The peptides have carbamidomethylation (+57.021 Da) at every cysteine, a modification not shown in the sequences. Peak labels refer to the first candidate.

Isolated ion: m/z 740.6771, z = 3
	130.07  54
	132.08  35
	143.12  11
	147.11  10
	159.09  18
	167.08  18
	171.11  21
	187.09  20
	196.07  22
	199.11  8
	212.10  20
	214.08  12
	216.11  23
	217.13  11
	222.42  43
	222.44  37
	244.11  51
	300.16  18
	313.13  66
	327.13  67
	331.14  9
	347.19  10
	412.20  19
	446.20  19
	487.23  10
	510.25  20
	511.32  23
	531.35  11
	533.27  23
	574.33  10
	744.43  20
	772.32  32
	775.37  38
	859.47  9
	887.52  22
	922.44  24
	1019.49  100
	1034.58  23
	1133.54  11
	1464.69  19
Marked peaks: y1 at 147.11, y3 at 347.19, y4 at 533.27, y6 at 775.37, y7 at 922.44, y8 at 1019.49, y8^2 at 510.25, y9 at 1133.54, y12 at 1464.69, b2 at 244.11, b3 at 331.14, b3-H2O at 313.13, b4-H2O at 412.20, a2 at 216.11, PN internal at 212.10, PND internal at 327.13, PSFN internal at 446.20, PFNQ internal at 487.23, imm(W) at 159.09
Best hit: GWSVPNDPSFNPFNQWAEK
Assignment confidence: secure
Formula: C103H138N26O30
Cleavages seen: 10 of 18
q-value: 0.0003
Source protein: Early nodulin-like protein 3 (KK1_001527, A0A151SKF1)
Neutral mass: 2219.009 Da

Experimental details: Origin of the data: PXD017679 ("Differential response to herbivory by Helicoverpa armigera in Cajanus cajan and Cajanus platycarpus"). The sample comes from Cajanus cajan. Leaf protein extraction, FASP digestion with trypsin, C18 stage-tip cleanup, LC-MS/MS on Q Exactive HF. Recorded for this sample: material: leaf. Digestion protease: trypsin. The peptides were measured on Q Exactive HF.